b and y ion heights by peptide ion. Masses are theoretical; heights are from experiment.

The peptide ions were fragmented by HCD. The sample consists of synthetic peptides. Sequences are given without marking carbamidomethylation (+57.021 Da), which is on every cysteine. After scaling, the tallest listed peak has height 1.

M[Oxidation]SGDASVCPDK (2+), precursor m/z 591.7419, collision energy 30
MZ: 147.11; intensity: 0.29; ion: y1
MZ: 235.07; intensity: 0.55; ion: b2
MZ: 262.14; intensity: 0.10; ion: y2
MZ: 292.10; intensity: 0.06; ion: b3
MZ: 359.19; intensity: 1.00; ion: y3
MZ: 407.12; intensity: 0.18; ion: b4
MZ: 519.22; intensity: 0.50; ion: y4
MZ: 618.29; intensity: 0.25; ion: y5
MZ: 664.26; intensity: 0.07; ion: b7
MZ: 705.32; intensity: 0.51; ion: y6
MZ: 776.36; intensity: 0.43; ion: y7
MZ: 891.39; intensity: 0.21; ion: y8
MZ: 948.41; intensity: 0.66; ion: y9
MZ: 1035.44; intensity: 0.33; ion: y10

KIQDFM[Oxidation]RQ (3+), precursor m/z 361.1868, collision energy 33
MZ: 147.08; intensity: 0.26; ion: y1
MZ: 185.63; intensity: 0.05; ion: b3²⁺
MZ: 242.19; intensity: 0.33; ion: b2
MZ: 299.14; intensity: 0.11; ion: y4²⁺
MZ: 303.18; intensity: 0.91; ion: y2
MZ: 370.24; intensity: 0.26; ion: b3
MZ: 450.21; intensity: 1.00; ion: y3
MZ: 468.24; intensity: 0.32; ion: b7²⁺
MZ: 485.27; intensity: 0.80; ion: b4
MZ: 597.28; intensity: 0.09; ion: y4
MZ: 632.34; intensity: 0.06; ion: b5
MZ: 712.31; intensity: 0.03; ion: y5

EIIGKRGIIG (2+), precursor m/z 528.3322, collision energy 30
MZ: 189.12; intensity: 0.22; ion: y2
MZ: 243.13; intensity: 0.67; ion: b2
MZ: 407.27; intensity: 0.89; ion: y8²⁺
MZ: 463.81; intensity: 0.22; ion: y9²⁺
MZ: 700.45; intensity: 0.89; ion: y7
MZ: 813.53; intensity: 1.00; ion: y8

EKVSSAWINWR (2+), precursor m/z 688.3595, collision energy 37
MZ: 175.12; intensity: 0.22; ion: y1
MZ: 258.14; intensity: 0.18; ion: b2
MZ: 357.21; intensity: 0.39; ion: b3
MZ: 361.20; intensity: 0.13; ion: y2
MZ: 444.25; intensity: 0.02; ion: b4
MZ: 475.24; intensity: 0.19; ion: y3
MZ: 588.33; intensity: 0.19; ion: y4
MZ: 602.31; intensity: 0.01; ion: b6
MZ: 623.84; intensity: 0.02; ion: y10²⁺
MZ: 774.40; intensity: 0.29; ion: y5
MZ: 845.44; intensity: 0.23; ion: y6
MZ: 932.47; intensity: 0.32; ion: y7
MZ: 1019.51; intensity: 1.00; ion: y8
MZ: 1118.57; intensity: 0.60; ion: y9

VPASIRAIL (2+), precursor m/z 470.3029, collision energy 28
MZ: 132.10; intensity: 0.02; ion: y1
MZ: 197.13; intensity: 0.06; ion: b2
MZ: 268.17; intensity: 0.02; ion: b3
MZ: 404.76; intensity: 0.03; ion: b8²⁺
MZ: 420.77; intensity: 1.00; ion: y8²⁺
MZ: 472.32; intensity: 0.01; ion: y4
MZ: 585.41; intensity: 0.03; ion: y5
MZ: 672.44; intensity: 0.18; ion: y6
MZ: 743.48; intensity: 0.32; ion: y7
MZ: 840.53; intensity: 0.16; ion: y8

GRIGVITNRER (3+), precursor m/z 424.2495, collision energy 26
MZ: 175.12; intensity: 0.43; ion: y1
MZ: 214.13; intensity: 0.11; ion: b2
MZ: 230.63; intensity: 0.03; ion: y3²⁺
MZ: 242.16; intensity: 0.02; ion: b5²⁺
MZ: 287.66; intensity: 0.04; ion: y4²⁺
MZ: 298.70; intensity: 0.04; ion: b6²⁺
MZ: 304.16; intensity: 0.07; ion: y2
MZ: 338.18; intensity: 0.05; ion: y5²⁺
MZ: 349.22; intensity: 0.07; ion: b7²⁺
MZ: 384.24; intensity: 0.06; ion: b4
MZ: 394.72; intensity: 0.09; ion: y6²⁺
MZ: 444.26; intensity: 0.07; ion: y7²⁺
MZ: 472.77; intensity: 0.71; ion: y8²⁺
MZ: 483.30; intensity: 0.63; ion: b5
MZ: 529.31; intensity: 1.00; ion: y9²⁺
MZ: 548.81; intensity: 0.66; ion: b10²⁺
MZ: 574.31; intensity: 0.03; ion: y4
MZ: 596.39; intensity: 0.20; ion: b6
MZ: 675.35; intensity: 0.04; ion: y5

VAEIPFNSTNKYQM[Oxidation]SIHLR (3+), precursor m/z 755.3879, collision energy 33
MZ: 171.11; intensity: 0.55; ion: b2
MZ: 175.12; intensity: 0.11; ion: y1
MZ: 288.20; intensity: 0.06; ion: y2
MZ: 300.16; intensity: 0.89; ion: b3
MZ: 413.24; intensity: 0.06; ion: b4
MZ: 425.26; intensity: 0.10; ion: y3
MZ: 538.35; intensity: 0.03; ion: y4
MZ: 625.38; intensity: 0.07; ion: y5
MZ: 653.34; intensity: 0.01; ion: y10²⁺
MZ: 703.86; intensity: 0.02; ion: y11²⁺
MZ: 747.38; intensity: 0.07; ion: y12²⁺
MZ: 772.41; intensity: 0.14; ion: y6
MZ: 804.40; intensity: 0.21; ion: y13²⁺
MZ: 877.94; intensity: 0.14; ion: y14²⁺
MZ: 900.47; intensity: 0.09; ion: y7
MZ: 926.46; intensity: 1.00; ion: y15²⁺
MZ: 959.48; intensity: 0.03; ion: b9
MZ: 983.00; intensity: 0.05; ion: y16²⁺
MZ: 1047.53; intensity: 0.04; ion: y17²⁺
MZ: 1063.54; intensity: 0.10; ion: y8
MZ: 1083.04; intensity: 0.02; ion: y18²⁺
MZ: 1191.63; intensity: 0.03; ion: y9
MZ: 1305.67; intensity: 0.03; ion: y10

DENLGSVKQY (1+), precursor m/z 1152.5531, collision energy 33
MZ: 182.08; intensity: 0.02; ion: y1
MZ: 245.08; intensity: 0.36; ion: b2
MZ: 310.14; intensity: 0.28; ion: y2
MZ: 359.12; intensity: 1.00; ion: b3
MZ: 438.23; intensity: 0.81; ion: y3
MZ: 472.20; intensity: 0.33; ion: b4
MZ: 529.23; intensity: 0.21; ion: b5
MZ: 537.30; intensity: 0.12; ion: y4
MZ: 616.26; intensity: 0.23; ion: b6
MZ: 624.34; intensity: 0.08; ion: y5
MZ: 681.36; intensity: 0.19; ion: y6
MZ: 715.33; intensity: 0.08; ion: b7
MZ: 794.44; intensity: 0.08; ion: y7
MZ: 843.42; intensity: 0.03; ion: b8
MZ: 908.48; intensity: 0.06; ion: y8
MZ: 971.48; intensity: 0.41; ion: b9
MZ: 1037.53; intensity: 0.05; ion: y9

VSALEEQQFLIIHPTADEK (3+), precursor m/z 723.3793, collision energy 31
MZ: 147.11; intensity: 0.20; ion: y1
MZ: 187.11; intensity: 0.23; ion: b2
MZ: 258.14; intensity: 0.53; ion: b3
MZ: 276.16; intensity: 0.25; ion: y2
MZ: 371.23; intensity: 0.07; ion: b4
MZ: 391.18; intensity: 0.09; ion: y3
MZ: 399.19; intensity: 0.07; ion: y7²⁺
MZ: 455.74; intensity: 0.03; ion: y8²⁺
MZ: 462.22; intensity: 0.08; ion: y4
MZ: 500.27; intensity: 0.09; ion: b5
MZ: 563.27; intensity: 0.11; ion: y5
MZ: 568.82; intensity: 0.10; ion: y10²⁺
MZ: 629.31; intensity: 0.06; ion: b6
MZ: 642.35; intensity: 0.09; ion: y11²⁺
MZ: 660.32; intensity: 1.00; ion: y6
MZ: 706.38; intensity: 0.10; ion: y12²⁺
MZ: 757.37; intensity: 0.06; ion: b7
MZ: 770.41; intensity: 0.07; ion: y13²⁺
MZ: 797.38; intensity: 0.49; ion: y7
MZ: 834.93; intensity: 0.15; ion: y14²⁺
MZ: 885.43; intensity: 0.03; ion: b8
MZ: 899.45; intensity: 0.21; ion: y15²⁺
MZ: 910.46; intensity: 0.38; ion: y8
MZ: 956.00; intensity: 0.10; ion: y16²⁺
MZ: 991.52; intensity: 0.10; ion: y17²⁺
MZ: 1023.55; intensity: 0.34; ion: y9
MZ: 1032.50; intensity: 0.03; ion: b9
MZ: 1035.03; intensity: 0.05; ion: y18²⁺
MZ: 1136.63; intensity: 0.29; ion: y10
MZ: 1145.58; intensity: 0.03; ion: b10
MZ: 1283.70; intensity: 0.22; ion: y11
MZ: 1411.76; intensity: 0.09; ion: y12